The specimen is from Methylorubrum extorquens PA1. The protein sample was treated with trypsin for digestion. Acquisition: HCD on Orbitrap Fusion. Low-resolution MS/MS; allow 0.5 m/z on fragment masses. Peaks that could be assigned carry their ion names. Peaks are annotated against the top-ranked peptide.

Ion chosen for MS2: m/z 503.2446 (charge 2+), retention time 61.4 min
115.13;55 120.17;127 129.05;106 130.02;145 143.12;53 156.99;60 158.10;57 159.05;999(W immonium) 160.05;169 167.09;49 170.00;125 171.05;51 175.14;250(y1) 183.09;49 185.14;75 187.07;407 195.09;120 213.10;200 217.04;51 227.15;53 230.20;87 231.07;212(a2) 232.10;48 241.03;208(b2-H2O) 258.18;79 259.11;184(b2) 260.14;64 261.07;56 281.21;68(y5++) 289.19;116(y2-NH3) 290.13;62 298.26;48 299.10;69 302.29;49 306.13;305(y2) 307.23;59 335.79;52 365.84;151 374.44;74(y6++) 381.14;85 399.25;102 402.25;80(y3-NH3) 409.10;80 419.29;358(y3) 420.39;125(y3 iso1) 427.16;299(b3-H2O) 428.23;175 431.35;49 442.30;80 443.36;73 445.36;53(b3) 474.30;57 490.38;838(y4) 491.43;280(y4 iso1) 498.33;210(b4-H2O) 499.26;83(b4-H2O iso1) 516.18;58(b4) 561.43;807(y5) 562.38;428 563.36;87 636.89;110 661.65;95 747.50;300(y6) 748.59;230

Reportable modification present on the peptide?
No.

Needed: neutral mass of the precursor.
1004.475 Da, i.e. (m/z − 1.00728) × 2.

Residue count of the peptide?
8 residues in total.

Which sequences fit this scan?
1. EEWAALMR - 99%

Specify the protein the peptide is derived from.
Homospermidine synthase (KEC54_11670, A0AAX3WKM8), residues 197 to 204; it is shared, with other genes numbering 2.